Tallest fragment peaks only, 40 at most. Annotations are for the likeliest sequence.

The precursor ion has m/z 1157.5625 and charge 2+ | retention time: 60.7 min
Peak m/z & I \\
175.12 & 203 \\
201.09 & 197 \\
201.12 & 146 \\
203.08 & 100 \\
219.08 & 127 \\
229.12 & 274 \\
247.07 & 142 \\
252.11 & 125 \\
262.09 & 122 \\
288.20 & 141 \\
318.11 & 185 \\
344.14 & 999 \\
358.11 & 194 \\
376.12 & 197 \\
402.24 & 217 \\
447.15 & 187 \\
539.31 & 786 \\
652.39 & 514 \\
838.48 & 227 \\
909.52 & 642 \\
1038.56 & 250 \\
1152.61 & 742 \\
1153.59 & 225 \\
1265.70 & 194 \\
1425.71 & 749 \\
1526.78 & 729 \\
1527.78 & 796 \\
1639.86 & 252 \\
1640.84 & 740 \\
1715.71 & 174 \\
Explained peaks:
m/z 175.12: y1+ +R
m/z 288.20: y2+ +L
m/z 402.24: y3+ +N
m/z 539.31: y4+ +H
m/z 652.39: y5+ +L
m/z 838.48: y7+ +SV
m/z 909.52: y8+ +A
m/z 1038.56: y9+ +E
m/z 1152.61: y10+ +N
m/z 1265.70: y11+ +L
m/z 1425.71: y12+ +C(+57.02)
m/z 1526.78: y13+ +T
m/z 1639.86: y14+ +L
m/z 229.12: b2+ +VE
m/z 344.14: b3+ +D
m/z 201.12: a2+
m/z 201.09: int(AE)
m/z 219.08: int(DM-CO)
m/z 247.07: int(DM)
m/z 252.11: int(HN)
m/z 262.09: int(TC(+57.02))
m/z 318.11: int(DMA)
m/z 358.11: int(EDM-H2O)
m/z 376.12: int(EDM)
m/z 447.15: int(EDMA)
m/z 1527.78: y13+ M+1
Hits:
1. VEDMAELTC(+57.02)LNEASVLHNLR, near certain
PTMs: carbamidomethylation on C9 | Calculated monoisotopic mass: 2313.1093 Da | Mass error: +0.5 ppm | Backbone bonds with an ion: 15 of 19 | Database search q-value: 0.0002 | From protein: Myosin-11 (MYH11, P35749) | Protein's organism: Homo sapiens | Neutral mass: 2313.110 Da

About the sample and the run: The sample comes from Homo sapiens. Digestion was done with trypsin. Acquired on LTQ Orbitrap Velos.